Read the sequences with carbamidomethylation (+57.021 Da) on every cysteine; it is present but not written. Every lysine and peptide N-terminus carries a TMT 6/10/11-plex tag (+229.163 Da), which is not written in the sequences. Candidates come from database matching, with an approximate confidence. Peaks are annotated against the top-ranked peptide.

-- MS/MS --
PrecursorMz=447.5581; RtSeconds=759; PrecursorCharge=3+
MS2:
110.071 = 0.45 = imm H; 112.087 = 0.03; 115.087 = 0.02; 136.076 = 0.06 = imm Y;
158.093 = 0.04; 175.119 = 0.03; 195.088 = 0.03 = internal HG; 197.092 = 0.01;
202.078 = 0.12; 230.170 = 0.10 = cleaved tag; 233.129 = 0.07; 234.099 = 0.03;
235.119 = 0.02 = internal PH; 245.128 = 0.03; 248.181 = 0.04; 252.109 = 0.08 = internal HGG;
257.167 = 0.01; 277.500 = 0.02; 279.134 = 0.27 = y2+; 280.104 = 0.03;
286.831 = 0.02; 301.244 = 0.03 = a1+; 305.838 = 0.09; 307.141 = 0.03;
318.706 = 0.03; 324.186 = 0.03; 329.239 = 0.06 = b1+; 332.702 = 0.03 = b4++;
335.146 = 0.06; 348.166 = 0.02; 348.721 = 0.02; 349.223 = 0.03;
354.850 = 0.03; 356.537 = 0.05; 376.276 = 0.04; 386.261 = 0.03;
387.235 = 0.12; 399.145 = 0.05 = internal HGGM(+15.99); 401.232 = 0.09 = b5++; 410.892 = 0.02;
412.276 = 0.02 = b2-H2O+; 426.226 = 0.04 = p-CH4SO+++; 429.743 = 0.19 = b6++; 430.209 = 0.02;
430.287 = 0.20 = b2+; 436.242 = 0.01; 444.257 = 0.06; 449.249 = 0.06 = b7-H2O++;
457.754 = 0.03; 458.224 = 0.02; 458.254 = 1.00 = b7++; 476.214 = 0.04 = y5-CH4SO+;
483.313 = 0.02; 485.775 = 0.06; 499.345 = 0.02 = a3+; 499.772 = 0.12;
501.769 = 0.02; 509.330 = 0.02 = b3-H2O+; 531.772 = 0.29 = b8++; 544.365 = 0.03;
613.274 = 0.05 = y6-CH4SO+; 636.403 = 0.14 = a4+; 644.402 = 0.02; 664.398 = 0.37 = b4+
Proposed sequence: VTPHHGGM(+15.99)PY [almost certain, 98%]
Modified residues: oxidation on M8
Precursor mass error: -1.6 ppm
Cleavages seen: 7 of 9
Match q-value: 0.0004
Measured neutral mass: 1339.652 Da
Termini: one end was not made by the enzyme

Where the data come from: Organism(s): Chryseobacterium sp. P567. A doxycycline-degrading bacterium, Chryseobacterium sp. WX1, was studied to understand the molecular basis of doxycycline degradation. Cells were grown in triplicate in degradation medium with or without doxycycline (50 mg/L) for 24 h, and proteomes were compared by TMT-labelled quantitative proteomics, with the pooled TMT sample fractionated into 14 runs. Experimental condition: strain: WX1; material: cells; time: 24 h; medium: doxycycline degradation medium. The proteins had been digested by trypsin. Fragmentation was carried out by HCD, with Orbitrap Exploris 480 as the instrument.